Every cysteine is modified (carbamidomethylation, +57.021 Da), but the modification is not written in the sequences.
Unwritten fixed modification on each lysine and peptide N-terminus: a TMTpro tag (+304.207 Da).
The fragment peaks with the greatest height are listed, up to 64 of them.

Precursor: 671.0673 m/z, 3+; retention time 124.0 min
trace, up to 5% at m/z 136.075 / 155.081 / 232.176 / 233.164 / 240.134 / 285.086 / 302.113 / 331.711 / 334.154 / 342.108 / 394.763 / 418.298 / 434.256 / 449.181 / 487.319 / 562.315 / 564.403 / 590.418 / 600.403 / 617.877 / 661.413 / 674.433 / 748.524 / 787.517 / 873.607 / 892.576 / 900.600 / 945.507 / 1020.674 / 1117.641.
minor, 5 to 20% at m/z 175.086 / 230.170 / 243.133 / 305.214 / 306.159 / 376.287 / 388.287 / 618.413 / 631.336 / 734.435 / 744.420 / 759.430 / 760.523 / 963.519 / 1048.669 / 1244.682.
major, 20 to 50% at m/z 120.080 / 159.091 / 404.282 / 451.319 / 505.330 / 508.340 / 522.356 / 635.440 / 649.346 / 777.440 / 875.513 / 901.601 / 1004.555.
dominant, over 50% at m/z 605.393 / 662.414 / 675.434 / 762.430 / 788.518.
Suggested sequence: VTIGLLFWDGPGK
Assignment confidence: very high
Modified residues: only the fixed ones | Formula: C84[13C]14H153N17[15N]4O23 | Theoretical neutral mass: 2010.1799 Da | Precursor mass error: +0.1 ppm | Explained intensity: 65% | Cleavages seen: 12 of 12 | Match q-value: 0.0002 | Protein: Inter-alpha-trypsin inhibitor heavy chain H4 (ITIH4, Q3T052) | Taxon: Bos taurus | Measured neutral mass: 2010.180 Da
Annotated peaks: {"120.080": "immonium F", "155.081": "internal GP", "159.091": "immonium W", "302.113": "internal WD", "305.214": "tag ion", "306.159": "internal FW-CO", "331.711": "y(4)^2", "334.154": "internal FW", "376.287": "a(1)", "404.282": "b(1)", "449.181": "internal FWD", "451.319": "y(1)", "487.319": "b(2)-H2O", "505.330": "b(2)", "508.340": "y(2)", "590.418": "a(3)", "600.403": "b(3)-H2O", "605.393": "y(3)", "618.413": "b(3)", "662.414": "y(4)", "675.434": "b(4)", "759.430": "y(5)-H2O", "760.523": "a(5)", "777.440": "y(5)", "788.518": "b(5)", "873.607": "a(6)", "901.601": "b(6)", "945.507": "y(6)-H2O", "963.519": "y(6)", "1020.674": "a(7)", "1048.669": "b(7)"}

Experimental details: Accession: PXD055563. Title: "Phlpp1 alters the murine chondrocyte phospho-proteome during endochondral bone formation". Species sampled: Mus musculus. Experimental condition: material: chondrocytes; extract: total protein (unenriched); fraction: 02. Enzymatic digestion was performed using trypsin. Instrument used: Orbitrap Fusion Lumos.